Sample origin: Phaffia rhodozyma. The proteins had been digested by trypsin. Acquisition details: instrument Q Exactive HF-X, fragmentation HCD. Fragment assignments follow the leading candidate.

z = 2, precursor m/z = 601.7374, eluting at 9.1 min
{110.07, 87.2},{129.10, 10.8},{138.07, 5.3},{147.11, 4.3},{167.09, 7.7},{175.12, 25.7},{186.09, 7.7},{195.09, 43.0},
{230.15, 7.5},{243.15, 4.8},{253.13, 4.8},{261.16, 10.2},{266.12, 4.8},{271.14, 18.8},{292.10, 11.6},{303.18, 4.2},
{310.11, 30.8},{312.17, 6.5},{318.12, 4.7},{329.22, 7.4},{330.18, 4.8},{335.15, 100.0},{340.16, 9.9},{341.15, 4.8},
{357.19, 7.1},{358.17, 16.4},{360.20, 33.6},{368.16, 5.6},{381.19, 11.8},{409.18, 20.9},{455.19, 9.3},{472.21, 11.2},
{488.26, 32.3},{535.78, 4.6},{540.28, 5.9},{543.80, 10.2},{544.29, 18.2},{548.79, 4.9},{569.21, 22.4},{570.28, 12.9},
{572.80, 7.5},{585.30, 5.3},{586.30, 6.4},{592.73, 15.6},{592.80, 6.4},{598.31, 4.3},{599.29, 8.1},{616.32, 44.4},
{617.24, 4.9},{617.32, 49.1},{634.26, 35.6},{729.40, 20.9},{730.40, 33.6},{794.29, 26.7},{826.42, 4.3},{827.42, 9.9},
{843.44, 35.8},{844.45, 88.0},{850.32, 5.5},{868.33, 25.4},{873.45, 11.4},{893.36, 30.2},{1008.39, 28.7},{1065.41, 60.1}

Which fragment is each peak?
110.07: Imm-H, 167.09: a2, 175.12: y1, 195.09: b2, 292.10: b3-H2O, 310.11: b3, 318.12: y2-NH3, 335.15: y2, 381.19: a4, 409.18: b4, 569.21: b5, 592.73: precursor-H2O++, 617.24: y5-NH3, 634.26: y5, 794.29: y6, 850.32: b8-H2O, 868.33: b8, 893.36: y7, 1008.39: y8, 1065.41: y9

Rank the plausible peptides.
HGDVC(cam)PSDC(cam)R (prob. 99%)

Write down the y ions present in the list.
y1, y2, y5, y6, y7, y8 and y9.